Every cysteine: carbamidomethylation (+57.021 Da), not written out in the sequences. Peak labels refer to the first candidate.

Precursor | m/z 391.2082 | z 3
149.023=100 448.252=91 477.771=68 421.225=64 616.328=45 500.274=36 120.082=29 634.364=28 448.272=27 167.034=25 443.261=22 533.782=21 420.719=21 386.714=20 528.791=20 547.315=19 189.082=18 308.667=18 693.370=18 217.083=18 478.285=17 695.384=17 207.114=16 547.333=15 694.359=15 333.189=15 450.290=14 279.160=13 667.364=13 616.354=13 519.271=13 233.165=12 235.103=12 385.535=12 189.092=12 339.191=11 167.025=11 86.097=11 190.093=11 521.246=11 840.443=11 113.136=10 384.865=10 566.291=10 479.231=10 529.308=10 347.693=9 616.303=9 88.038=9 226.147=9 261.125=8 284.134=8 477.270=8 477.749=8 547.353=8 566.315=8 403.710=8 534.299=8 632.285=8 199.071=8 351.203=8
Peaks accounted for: 86.097 [immonium L/I] | 88.038 [a1] | 308.667 [y4(2+)] | 333.189 [y2] | 385.535 [p-NH3(3+)] | 386.714 [y5(2+)] | 443.261 [y6(2+)] | 500.274 [y7(2+)] | 519.271 [y3] | 528.791 [y8(2+)] | 616.328 [y4]
Possible sequences:
1) DGNLRPWWK, fairly confident
PTMs: none | Chemical formula: C55H78N16O13 | Calculated mass: 1170.5934 Da | Mass error: +8.0 ppm | Share of listed intensity explained: 19% | Bonds covered: 7 of 8 | From protein: Endothelin-converting enzyme 1 (ECE1, P42892) | Protein's organism: Homo sapiens

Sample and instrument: The analysed material came from Homo sapiens. The digestion used trypsin. Spectrometer: TripleTOF 5600.